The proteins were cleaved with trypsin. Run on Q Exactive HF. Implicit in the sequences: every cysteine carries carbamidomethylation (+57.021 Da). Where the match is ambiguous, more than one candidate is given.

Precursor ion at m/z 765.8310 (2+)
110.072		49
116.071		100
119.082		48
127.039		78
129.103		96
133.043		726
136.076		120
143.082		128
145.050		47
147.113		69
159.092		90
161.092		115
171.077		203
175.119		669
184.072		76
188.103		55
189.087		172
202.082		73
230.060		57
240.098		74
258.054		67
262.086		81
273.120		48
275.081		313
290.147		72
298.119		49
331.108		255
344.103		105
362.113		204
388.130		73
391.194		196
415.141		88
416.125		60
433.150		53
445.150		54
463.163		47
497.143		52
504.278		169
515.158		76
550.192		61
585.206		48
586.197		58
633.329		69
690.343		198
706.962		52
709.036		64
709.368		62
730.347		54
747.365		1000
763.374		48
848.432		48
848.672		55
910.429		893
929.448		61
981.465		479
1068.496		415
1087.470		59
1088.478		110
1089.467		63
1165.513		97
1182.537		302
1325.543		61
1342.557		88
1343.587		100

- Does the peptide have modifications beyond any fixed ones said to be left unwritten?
  None to report.

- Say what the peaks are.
  133.043 immonium C(cam) | 136.076 immonium Y | 161.092 a2 | 171.077 b2-18 | 175.119 y1 | 184.072 NS-18 internal | 189.087 b2 | 202.082 NS internal | 262.086 TC internal | 273.120 y2-17 | 275.081 CN internal | 290.147 y2 | 331.108 b3-18 | 344.103 CNS-18 internal | 362.113 CNS internal | 391.194 y3 | 433.150 CNSA internal | 445.150 b4-18 | 463.163 b4 | 504.278 y4 | 550.192 b5 | 690.343 y6 | 747.365 y7 | 910.429 y8 | 981.465 y9 | 1068.496 y10 | 1165.513 y11-17 | 1182.537 y11 | 1325.543 y12-17

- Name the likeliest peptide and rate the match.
  STCNSAYGGEITDR
ID confidence: very high, 99%

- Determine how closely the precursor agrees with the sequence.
  The calculated m/z equals 765.8281; accordingly, the error equals +3.8 ppm.

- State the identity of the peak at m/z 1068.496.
  The peak at m/z 1068.496 belongs to y10, i.e. the last 10 residues (SAYGGEITDR), charge 1+.

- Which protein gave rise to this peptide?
  Trypsin 2A (X5MFH0, Locusta migratoria), residues 179 to 192.

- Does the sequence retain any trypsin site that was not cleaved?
  The peptide contains none.